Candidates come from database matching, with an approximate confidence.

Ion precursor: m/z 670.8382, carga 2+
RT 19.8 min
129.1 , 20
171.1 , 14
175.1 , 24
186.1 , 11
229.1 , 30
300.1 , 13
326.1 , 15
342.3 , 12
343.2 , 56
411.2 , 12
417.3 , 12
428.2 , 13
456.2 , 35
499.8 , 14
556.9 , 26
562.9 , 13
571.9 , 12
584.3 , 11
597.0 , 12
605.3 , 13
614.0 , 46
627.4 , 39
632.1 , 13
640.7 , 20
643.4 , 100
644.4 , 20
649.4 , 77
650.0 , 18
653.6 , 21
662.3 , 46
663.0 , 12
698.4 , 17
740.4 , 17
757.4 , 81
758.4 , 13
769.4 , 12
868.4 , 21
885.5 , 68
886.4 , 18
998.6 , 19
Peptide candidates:
1. [Carbamyl]-ANNLQNPENKR: good
PTMs: carbamylation on the N-terminus
Elemental formula: C53H89N21O20
Theoretical neutral mass: 1339.6593 Da
Explained intensity: 67%
Backbone bonds with an ion: 8 of 10
Residues whose order the peaks leave open: P7-E8, N9-K10
Assignments: 175.1 is y1, 417.3 is y3, 643.4 is y5, 757.4 is y6, 885.5 is y7, 998.6 is y8, 499.8 is y8^2+, 556.9 is y9^2+, 614.0 is y10^2+, 229.1 is b2, 343.2 is b3, 456.2 is b4, 584.3 is b5, 698.4 is b6, 740.4 is y6-17, 868.4 is y7-17, 326.1 is b3-17, 428.2 is a4, 662.3 is prec-18^2+, 644.4 is y5 iso1, 758.4 is y6 iso1, 886.4 is y7 iso1

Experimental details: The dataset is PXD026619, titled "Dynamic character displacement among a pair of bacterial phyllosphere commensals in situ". The study covers Rhizobium sp. Leaf68 and Sphingomonas sp. Leaf257. Cell pellets lysed in urea with sonication, reduced, alkylated, trypsin digested, C18 desalted; analysed by nanoUPLC on Orbitrap Fusion Tribrid, 3% ACN/0.1% FA resolubilization. Proteins were proteolysed with trypsin. Recorded with HCD fragmentation (instrument: Orbitrap Fusion). Low-resolution MS/MS; allow 0.5 m/z on fragment masses.